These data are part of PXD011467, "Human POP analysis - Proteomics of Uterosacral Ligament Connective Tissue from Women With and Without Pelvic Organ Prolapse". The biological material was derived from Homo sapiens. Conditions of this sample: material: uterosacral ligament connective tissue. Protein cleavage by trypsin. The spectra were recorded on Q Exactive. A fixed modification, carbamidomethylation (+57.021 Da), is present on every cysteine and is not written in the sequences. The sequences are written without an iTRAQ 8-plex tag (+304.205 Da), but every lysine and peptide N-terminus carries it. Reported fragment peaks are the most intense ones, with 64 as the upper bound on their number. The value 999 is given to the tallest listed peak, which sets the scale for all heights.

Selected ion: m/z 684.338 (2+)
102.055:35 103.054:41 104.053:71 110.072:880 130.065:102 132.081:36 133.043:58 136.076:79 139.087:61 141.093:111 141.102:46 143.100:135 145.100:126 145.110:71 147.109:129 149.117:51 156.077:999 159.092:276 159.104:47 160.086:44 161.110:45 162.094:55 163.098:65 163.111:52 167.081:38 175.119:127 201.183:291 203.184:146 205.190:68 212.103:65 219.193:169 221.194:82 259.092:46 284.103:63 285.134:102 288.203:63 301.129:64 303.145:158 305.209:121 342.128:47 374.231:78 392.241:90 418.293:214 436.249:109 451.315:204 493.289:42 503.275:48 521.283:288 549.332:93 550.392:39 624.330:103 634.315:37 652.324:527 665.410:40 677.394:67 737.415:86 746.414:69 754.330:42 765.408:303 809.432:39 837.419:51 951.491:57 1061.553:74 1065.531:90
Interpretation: SEMIWNFH (near certain, 99%)
PTMs: only the fixed ones | Formula: C56[13C]7H90N15[15N]O16S | Theoretical neutral mass: 1366.6647 Da | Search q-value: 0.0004 | Taxon: Homo sapiens | Residues the ladder does not order: none
Ions assigned: E immonium at 102.055; M immonium at 104.053; H immonium at 110.072; y1 at 156.077; W immonium at 159.092; y2-18 at 285.134; internal-WN at 301.129; y2 at 303.145; intact tag at 305.209; b1 at 392.241; a2 at 493.289; b2-18 at 503.275; b2 at 521.283; a3 at 624.330; b3-18 at 634.315; b3 at 652.324; a4 at 737.415; b4 at 765.408; b5 at 951.491; b6 at 1065.531